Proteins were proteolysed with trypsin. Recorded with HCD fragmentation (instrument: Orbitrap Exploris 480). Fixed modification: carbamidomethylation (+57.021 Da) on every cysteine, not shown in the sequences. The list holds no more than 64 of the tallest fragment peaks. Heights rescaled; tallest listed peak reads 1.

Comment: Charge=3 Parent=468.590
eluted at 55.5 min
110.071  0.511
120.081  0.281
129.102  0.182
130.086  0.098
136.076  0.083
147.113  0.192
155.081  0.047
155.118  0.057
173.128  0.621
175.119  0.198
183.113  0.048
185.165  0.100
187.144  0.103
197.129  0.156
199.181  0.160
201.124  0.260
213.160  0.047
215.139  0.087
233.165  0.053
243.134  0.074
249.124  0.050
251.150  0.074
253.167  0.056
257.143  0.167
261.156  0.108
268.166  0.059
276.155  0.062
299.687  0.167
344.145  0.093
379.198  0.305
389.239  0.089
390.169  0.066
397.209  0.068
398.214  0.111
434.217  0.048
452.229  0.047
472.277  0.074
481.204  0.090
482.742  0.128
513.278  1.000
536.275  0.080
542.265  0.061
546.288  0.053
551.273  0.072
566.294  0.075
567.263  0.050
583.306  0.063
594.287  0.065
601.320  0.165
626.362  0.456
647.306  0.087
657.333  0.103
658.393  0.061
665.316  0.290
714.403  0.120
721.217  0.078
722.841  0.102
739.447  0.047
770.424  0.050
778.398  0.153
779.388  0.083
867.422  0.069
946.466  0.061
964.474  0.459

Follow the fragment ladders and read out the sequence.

Given a precursor m/z of 468.590 and a charge of 3+, the neutral mass equals 1402.748 Da.

The y-ion series, read from the C-terminus, with a start of 19.018 (water plus a proton):
y1 147.113: +128.095 = K
y2 276.155: +129.042 = E
y3 389.239: +113.084 = L/I
y4 536.275: +147.036 = M(+15.99)
y5 665.316: +129.041 = E
y6 778.398: +113.082 = L/I
Intact peptide (MH+) less the final y ion: 625.36 = a stretch that the mass alone does not identify

We read the b series from the N-terminus, starting from a proton (1.007):
b? 513.278: +512.271 = a stretch that the mass alone does not identify
b? 626.362: +113.084 = L/I
b? 739.447: +113.085 = L/I

Together the steps give (512.271 Da)LLEM[Oxidation]LEK, with each open stretch written as its mass. L = Leu or Ile.

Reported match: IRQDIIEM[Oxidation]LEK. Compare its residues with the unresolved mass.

512.271: IRQD, 512.271 by calculation
Its calculated mass is 1402.749 Da, and the precursor gives 1402.748.

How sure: near certain, 99%
Assigned peaks: y(1)-H2O = 129.10 | y(1)-NH3 = 130.09 | y(1) = 147.11 | b(2)-NH3 = 253.17 | b(4)++ = 257.14 | y(2) = 276.16 | y(3) = 389.24 | int. IEM[Oxidation] = 390.17 | y(4)-CH4SO = 472.28 | b(4) = 513.28 | y(4) = 536.28 | y(5)-CH4SO = 601.32 | b(5) = 626.36 | y(5)-H2O = 647.31 | y(5) = 665.32 | y(6)-CH4SO = 714.40 | b(6) = 739.45 | y(6) = 778.40
Apparently also in the isolation window: LSLLDDIHPGFHQHGGK/4 at m/z 468.49, with b(2) = 201.12 | y(3) = 261.16 | y(4) = 398.21 | b(7) = 770.42 | y(8) = 867.42 | y(9) = 964.47